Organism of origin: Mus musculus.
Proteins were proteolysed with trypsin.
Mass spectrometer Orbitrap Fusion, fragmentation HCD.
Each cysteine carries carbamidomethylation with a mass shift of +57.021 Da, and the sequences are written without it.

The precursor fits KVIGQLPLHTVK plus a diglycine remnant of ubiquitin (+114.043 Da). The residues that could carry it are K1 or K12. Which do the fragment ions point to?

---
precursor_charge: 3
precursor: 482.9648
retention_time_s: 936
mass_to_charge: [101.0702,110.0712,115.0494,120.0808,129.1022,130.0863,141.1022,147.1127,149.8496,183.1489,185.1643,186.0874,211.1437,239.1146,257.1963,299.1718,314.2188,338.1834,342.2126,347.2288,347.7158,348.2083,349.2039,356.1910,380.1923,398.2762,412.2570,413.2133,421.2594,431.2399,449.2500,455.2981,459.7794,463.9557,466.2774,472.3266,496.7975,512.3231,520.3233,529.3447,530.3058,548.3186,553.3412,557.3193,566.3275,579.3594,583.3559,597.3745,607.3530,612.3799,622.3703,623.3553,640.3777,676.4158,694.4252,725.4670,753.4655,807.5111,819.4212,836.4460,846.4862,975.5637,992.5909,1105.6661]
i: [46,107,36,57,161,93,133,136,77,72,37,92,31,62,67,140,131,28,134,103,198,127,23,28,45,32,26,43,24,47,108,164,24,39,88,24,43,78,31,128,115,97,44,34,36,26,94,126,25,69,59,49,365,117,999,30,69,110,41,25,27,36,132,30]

Modification at K1 explains y6++ at 347.7158, b5+ at 640.3777 and y6+ at 694.4252; modification at K12 does not. Modified at K1: K(+114.04)VIGQLPLHTVK.

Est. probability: 99%
Ion assignments:
m/z 694.4252: y6+
m/z 640.3777: b5+
m/z 347.7158: y6++
m/z 455.2981: b3+
m/z 129.1022: y1-H2O+
m/z 299.1718: int IGQ
m/z 147.1127: y1+
m/z 342.2126: b2+
m/z 992.5909: y9+
m/z 314.2188: a2+
m/z 597.3745: y5+
m/z 676.4158: y6-H2O+
m/z 807.5111: y7+
m/z 449.2500: int PLHT
m/z 110.0712: Imm-H
m/z 347.2288: y3+
m/z 548.3186: int PLHTV
m/z 130.0863: y1-NH3+
m/z 186.0874: int GQ
m/z 466.2774: y4-H2O+
m/z 512.3231: b4+
m/z 183.1489: int LP-CO
m/z 753.4655: b6+
m/z 612.3799: a5+
m/z 239.1146: int HT
m/z 622.3703: b5-H2O+
m/z 623.3553: b5-NH3+
m/z 101.0702: Imm-Q
m/z 553.3412: y10++
m/z 496.7975: y9++
m/z 975.5637: y9-NH3+
m/z 211.1437: int LP
m/z 1105.6661: y10+
m/z 725.4670: a6+
m/z 338.1834: int HTV
m/z 412.2570: int IGQL
m/z 579.3594: y5-H2O+
m/z 459.7794: y8-NH3++